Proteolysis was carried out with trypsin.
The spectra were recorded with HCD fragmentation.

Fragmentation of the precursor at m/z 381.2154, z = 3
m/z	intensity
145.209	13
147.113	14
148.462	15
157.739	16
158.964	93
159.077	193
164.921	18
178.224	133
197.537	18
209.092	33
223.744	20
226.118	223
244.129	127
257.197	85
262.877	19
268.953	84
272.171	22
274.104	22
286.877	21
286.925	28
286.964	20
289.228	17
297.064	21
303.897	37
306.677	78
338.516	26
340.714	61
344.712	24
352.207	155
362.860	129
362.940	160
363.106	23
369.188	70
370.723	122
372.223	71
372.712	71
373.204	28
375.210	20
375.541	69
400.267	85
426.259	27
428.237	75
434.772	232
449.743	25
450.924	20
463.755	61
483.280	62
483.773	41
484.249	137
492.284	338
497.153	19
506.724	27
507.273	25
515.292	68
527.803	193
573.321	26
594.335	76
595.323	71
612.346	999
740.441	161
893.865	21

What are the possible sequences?
SADKKPDRPK, 0.99

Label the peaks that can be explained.
- 147.113: y1
- 159.077: b2
- 244.129: internal DK
- 257.197: internal KK
- 274.104: b3
- 306.677: y5++
- 352.207: y9+++
- 369.188: internal PDR
- 370.723: y6++
- 372.223: internal DKK
- 375.210: precursor-H2O+++
- 375.541: precursor-NH3+++
- 400.267: y3
- 426.259: y7-NH3++
- 434.772: y7++
- 449.743: b8++
- 483.280: y8-H2O++
- 483.773: y8-NH3++
- 492.284: y8++
- 515.292: y4
- 527.803: y9++
- 594.335: y5-H2O
- 595.323: y5-NH3
- 612.346: y5
- 740.441: y6